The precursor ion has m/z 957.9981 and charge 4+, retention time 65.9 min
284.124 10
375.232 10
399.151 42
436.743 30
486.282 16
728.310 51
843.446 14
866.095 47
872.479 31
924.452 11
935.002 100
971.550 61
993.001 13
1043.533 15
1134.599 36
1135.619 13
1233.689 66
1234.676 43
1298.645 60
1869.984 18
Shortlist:
  KGSITSVQAVYVPADDLTDPSPATTFGHLDATVVLSR, weak
Measured neutral mass: 3827.963 Da
Peak identities:
internal PAD	284.124
y3	375.232
internal PADD	399.151
b9²⁺	436.743
b10²⁺	486.282
y8-NH3	843.446
y25³⁺	866.095
b9	872.479
y18²⁺	935.002
b10	971.550
b11	1134.599
b12	1233.689
y25²⁺	1298.645

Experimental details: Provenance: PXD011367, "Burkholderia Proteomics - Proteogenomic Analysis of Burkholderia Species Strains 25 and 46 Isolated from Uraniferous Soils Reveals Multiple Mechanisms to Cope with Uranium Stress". Sample species: Burkholderia sp. H5.7(2011). The sample: strain: SRS-46; genome: SAMN08567954; material: cells; treatment: untreated (no uranium); dose: 0 µM uranium; time: 1 day; medium: 4 M medium with 0.04% yeast extract. Protease for the digest: trypsin. The instrument in this experiment was Q Exactive.